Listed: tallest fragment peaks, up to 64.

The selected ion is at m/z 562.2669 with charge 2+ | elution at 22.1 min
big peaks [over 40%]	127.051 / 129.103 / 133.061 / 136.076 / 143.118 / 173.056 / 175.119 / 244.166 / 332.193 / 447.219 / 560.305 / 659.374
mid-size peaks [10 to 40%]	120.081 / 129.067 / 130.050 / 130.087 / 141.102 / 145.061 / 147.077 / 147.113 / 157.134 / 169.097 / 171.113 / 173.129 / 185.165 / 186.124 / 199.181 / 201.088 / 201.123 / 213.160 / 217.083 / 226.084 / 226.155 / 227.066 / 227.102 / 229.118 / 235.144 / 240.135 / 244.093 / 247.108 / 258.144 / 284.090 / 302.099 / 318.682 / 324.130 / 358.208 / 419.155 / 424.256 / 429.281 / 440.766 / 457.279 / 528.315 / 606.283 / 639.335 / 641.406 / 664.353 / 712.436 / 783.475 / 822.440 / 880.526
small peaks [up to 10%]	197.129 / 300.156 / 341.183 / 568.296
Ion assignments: 129.103 y1-H2O, 130.087 y1-NH3, 136.076 imm(Y), 145.061 a2, 147.113 y1, 173.056 b2, 258.144 y2-NH3, 284.090 b3-H2O, 302.099 b3, 332.193 y3, 447.219 y4, 560.305 y5, 659.374 y6, 822.440 y7
Best candidate: GDEYVIN(deam)GQK [99%]
PTMs: deamidation on N7
Matched intensity: 36%
Bonds covered: 7 of 9
Protein match: Medium-chain specific acyl-CoA dehydrogenase, mitochondrial (Acadm, P45952)
Neutral mass: 1122.519 Da
Residues the ladder does not order: G1-D2, G8-Q9

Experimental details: Sample from Mus musculus. Recorded for this sample: material: kidney mitochondrial membranes; genotype: wild type; health: healthy; time: age 4-5 weeks. Protease used: trypsin. The instrument in this experiment was Q Exactive HF; ions were fragmented by HCD.